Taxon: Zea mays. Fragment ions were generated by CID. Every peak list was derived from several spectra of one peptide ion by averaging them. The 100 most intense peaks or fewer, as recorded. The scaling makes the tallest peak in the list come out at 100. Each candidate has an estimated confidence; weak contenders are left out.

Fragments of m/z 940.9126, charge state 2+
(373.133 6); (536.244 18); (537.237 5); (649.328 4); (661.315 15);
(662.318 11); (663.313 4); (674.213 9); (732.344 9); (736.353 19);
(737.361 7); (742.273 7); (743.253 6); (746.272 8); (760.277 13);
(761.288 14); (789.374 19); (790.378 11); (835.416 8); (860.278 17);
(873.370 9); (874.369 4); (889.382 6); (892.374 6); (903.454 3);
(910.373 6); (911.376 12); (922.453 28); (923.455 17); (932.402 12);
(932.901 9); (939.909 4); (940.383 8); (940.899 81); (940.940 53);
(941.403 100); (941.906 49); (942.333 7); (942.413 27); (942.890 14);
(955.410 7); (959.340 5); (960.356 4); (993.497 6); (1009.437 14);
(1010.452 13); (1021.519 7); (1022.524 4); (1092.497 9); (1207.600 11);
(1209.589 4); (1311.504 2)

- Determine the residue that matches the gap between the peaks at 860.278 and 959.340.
  The observed gap, 99.062, agrees with the residue mass of valine (V), 99.068.

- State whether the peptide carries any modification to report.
  No, nothing to report.

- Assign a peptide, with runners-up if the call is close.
  1. NEEGEDGEVSVSLMETR, probability 0.99

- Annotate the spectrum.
  536.244 = y4, 649.328 = y5, 736.353 = y6, 835.416 = y7, 922.453 = y8, 1021.519 = y9, 1207.600 = y11, 373.133 = b3, 674.213 = b6, 860.278 = b8, 959.340 = b9, 932.402 = precursor-NH3(2+), 940.899 = precursor(2+), 537.237 = y4 iso1, 737.361 = y6 iso1, 923.455 = y8 iso1, 932.901 = precursor-NH3(2+) iso1, 941.403 = precursor(2+) iso1, 941.906 = precursor(2+) iso2, 942.413 = precursor(2+) iso3, 960.356 = b9 iso1, 1022.524 = y9 iso1

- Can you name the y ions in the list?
  y4, y5, y6, y7, y8, y9 and y11.